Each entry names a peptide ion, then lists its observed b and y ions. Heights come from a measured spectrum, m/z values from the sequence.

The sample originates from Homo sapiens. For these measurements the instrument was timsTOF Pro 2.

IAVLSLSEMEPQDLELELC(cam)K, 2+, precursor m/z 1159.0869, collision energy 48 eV
420.228(1000) "y3"
662.354(380) "y5"
1244.619(676) "y10"
1373.662(155) "y11"
1655.820(620) "b15"

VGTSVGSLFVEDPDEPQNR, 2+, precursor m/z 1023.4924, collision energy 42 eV
444.245(417) "b5"
514.273(750) "y4"
855.396(771) "y7"
970.422(1000) "y8"
1198.533(750) "y10"
1345.602(500) "y11"

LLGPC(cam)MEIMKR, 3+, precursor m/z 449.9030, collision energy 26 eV
227.175(570) "b2"
303.214(91) "y2"
404.214(521) "y6^2"
434.254(364) "y3"
484.230(116) "y7^2"
532.756(83) "y8^2"
547.338(413) "y4"
561.267(628) "y9^2"
676.381(231) "y5"
807.422(1000) "y6"
967.452(281) "y7"
1064.505(438) "y8"
1121.526(190) "y9"

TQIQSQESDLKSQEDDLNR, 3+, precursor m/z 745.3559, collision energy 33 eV
230.114(352) "b2"
289.162(780) "y2"
343.198(703) "b3"
402.246(406) "y3"
445.204(385) "y7^2"
471.256(428) "b4"
517.273(275) "y4"
552.768(450) "y9^2"
558.288(121) "b5"
609.310(121) "y10^2"
632.300(330) "y5"
710.339(725) "y12^2"
761.342(154) "y6"
774.860(769) "y13^2"
838.890(681) "y14^2"
859.397(121) "b15^2"
882.406(483) "y15^2"
889.401(1000) "y7"
902.421(121) "b8"
946.435(297) "y16^2"
976.433(110) "y8"
1002.977(561) "y17^2"
1130.532(110) "b10"
1217.612(110) "y10"
1332.639(494) "y11"
1419.671(110) "y12"

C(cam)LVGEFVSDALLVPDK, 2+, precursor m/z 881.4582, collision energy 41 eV
262.140(173) "y2"
274.122(227) "b2"
359.193(1000) "y3"
373.190(328) "b3"
430.212(47) "b4"
458.261(326) "y4"
559.254(76) "b5"
571.345(148) "y5"
706.323(115) "b6"
755.466(91) "y7"
805.391(87) "b7"
870.493(47) "y8"
892.423(49) "b8"
957.525(142) "y9"
1056.594(93) "y10"
1078.487(49) "b10"
1191.571(91) "b11"
1203.662(151) "y11"
1304.656(25) "b12"
1332.705(93) "y12"
1389.726(113) "y13"
1403.724(78) "b13"
1488.794(74) "y14"

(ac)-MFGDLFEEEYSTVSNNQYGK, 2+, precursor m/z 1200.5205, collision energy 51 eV
321.127(292) "b2"
493.175(1000) "b4"
606.259(667) "b5"
609.299(375) "y5"
723.342(375) "y6"
753.328(153) "b6"
810.374(139) "y7"
1011.413(778) "b8"
1389.628(153) "y12"

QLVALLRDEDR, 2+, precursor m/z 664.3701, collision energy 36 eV
242.150(883) "b2"
290.146(700) "y2"
341.218(650) "b3"
419.188(433) "y3"
803.401(717) "y6"
909.552(1000) "b8"
916.485(167) "y7"
1038.594(850) "b9"
1153.621(467) "b10"

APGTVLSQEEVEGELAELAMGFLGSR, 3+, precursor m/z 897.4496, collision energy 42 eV
262.151(107) "y2"
319.172(418) "y3"
384.197(168) "y7^2"
426.235(45) "b5"
432.257(242) "y4"
539.319(312) "b6"
579.325(283) "y5"
626.351(111) "b7"
636.346(1000) "y6"
754.409(94) "b8"
767.387(107) "y7"
838.424(935) "y8"
883.452(53) "b9"
951.508(41) "y9"
1012.495(86) "b10"
1080.551(426) "y10"
1111.563(246) "b11"
1151.588(160) "y11"
1240.606(188) "b12"
1264.672(123) "y12"
1297.627(156) "b13"
1426.670(180) "b14"
1610.791(180) "b16"

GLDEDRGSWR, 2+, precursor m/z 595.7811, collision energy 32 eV
448.230(627) "y3"
505.252(880) "y4"
661.353(1000) "y5"
686.310(299) "b6"
743.332(492) "b7"
830.364(746) "b8"
1016.443(194) "b9"

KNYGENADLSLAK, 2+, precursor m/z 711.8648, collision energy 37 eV
331.234(189) "y3"
406.208(943) "b3"
418.266(226) "y4"
777.353(642) "b7"
831.457(868) "y8"
892.380(226) "b8"
1017.521(1000) "y10"
1092.496(660) "b10"
1294.627(189) "y12"

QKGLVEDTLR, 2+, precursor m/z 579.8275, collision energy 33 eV
389.251(638) "y3"
427.266(69) "b4"
504.278(477) "y4"
526.335(132) "b5"
633.320(1000) "y5"
655.377(126) "b6"
732.389(960) "y6"
845.473(270) "y7"
871.452(305) "b8"
902.494(563) "y8"
1030.589(57) "y9"

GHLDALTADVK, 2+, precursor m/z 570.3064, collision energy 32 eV
195.088(350) "b2"
246.181(410) "y2"
308.172(230) "b3"
361.208(510) "y3"
423.199(840) "b4"
432.245(480) "y4"
494.236(230) "b5"
533.293(610) "y5"
607.320(160) "b6"
708.367(410) "b7"
717.414(100) "y7"
832.441(1000) "y8"
894.432(440) "b9"
945.525(250) "y9"
993.500(270) "b10"